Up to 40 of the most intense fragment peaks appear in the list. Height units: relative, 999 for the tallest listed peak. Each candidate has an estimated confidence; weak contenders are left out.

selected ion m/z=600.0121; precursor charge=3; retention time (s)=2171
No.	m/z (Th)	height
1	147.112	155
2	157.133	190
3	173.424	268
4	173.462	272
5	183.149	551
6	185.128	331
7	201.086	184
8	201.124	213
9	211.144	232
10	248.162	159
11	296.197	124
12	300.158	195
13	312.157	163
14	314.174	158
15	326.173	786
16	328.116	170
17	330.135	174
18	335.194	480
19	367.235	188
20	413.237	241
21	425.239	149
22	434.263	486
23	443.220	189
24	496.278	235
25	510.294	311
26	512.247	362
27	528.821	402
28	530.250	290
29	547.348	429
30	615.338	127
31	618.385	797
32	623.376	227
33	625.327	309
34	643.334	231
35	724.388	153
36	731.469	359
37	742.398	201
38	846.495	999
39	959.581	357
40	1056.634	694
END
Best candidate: LAEESIVPLDIAIVSTK
Assignment confidence: 0.99
Modified residues: none | Share of listed intensity explained: 82% | Bond coverage: 15 of 16 | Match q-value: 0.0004 | Protein match: Ribosome biogenesis GTPase YqeH (yqeH, D5RCM8) | Protein positions: 124-140 | Taxon: Fusobacterium nucleatum | Precursor neutral mass: 1797.014 Da | Order taken from the database: L1-A2
Peak labels:
| m/z | ion |
|---|---|
| 147.112 | y1 |
| 248.162 | y2 |
| 335.194 | y3 |
| 434.263 | y4 |
| 547.348 | y5 |
| 618.385 | y6 |
| 731.469 | y7 |
| 846.495 | y8 |
| 959.581 | y9 |
| 1056.634 | y10 |
| 528.821 | y10²⁺ |
| 185.128 | b2 |
| 314.174 | b3 |
| 443.220 | b4 |
| 530.250 | b5 |
| 643.334 | b6 |
| 742.398 | b7 |
| 625.327 | b6-H2O |
| 724.388 | b7-H2O |
| 157.133 | a2 |
| 615.338 | a6 |
| 183.149 | internal PL-CO |
| 201.086 | internal AE |
| 201.124 | internal SI |
| 211.144 | internal PL |
| 300.158 | internal DIA |
| 326.173 | internal PLD |
| 425.239 | internal VPLD |
| 510.294 | internal PLDIA |
| 623.376 | internal PLDIAI |

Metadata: Species sampled: Fusobacterium nucleatum subsp. nucleatum ATCC 23726. Sample details: strain: ATCC 23726. Protein digestion was performed with trypsin. Instrument: Orbitrap Fusion, HCD.